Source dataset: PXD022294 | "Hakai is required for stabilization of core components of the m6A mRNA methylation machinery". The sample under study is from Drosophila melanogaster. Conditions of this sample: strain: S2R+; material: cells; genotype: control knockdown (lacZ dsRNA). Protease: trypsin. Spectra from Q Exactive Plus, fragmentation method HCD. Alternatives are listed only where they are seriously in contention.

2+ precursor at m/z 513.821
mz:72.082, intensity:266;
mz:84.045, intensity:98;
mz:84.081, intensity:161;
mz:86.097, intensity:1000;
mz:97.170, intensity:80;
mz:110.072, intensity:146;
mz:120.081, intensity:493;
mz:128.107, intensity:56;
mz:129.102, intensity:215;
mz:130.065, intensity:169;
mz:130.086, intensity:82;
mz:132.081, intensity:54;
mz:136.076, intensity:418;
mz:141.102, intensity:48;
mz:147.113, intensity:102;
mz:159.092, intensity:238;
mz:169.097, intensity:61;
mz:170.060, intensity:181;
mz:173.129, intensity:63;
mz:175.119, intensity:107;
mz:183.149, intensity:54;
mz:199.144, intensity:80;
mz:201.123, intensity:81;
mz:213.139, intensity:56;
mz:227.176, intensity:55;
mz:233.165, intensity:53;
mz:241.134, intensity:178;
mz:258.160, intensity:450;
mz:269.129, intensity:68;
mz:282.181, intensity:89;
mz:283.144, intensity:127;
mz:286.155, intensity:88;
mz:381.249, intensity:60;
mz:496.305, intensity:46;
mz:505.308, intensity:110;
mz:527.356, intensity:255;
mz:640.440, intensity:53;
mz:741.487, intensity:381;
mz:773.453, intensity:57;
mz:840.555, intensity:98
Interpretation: WVTIPALVK 0.99
Mods: none | Cleavages seen: 5 of 8 | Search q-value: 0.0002
Peaks accounted for: 147.113 = y1, 527.356 = y5, 640.440 = y6, 741.487 = y7, 840.555 = y8, 286.155 = b2, 129.102 = y1-18, 130.086 = y1-17, 258.160 = a2, 505.308 = p-17(2+), 141.102 = PA-28 internal, 169.097 = PA internal, 173.129 = VT-28 internal, 201.123 = VT internal, 282.181 = IPA internal, 381.249 = PALV internal, 72.082 = immonium V, 84.081 = immonium K-17, 86.097 = immonium L/I, 159.092 = immonium W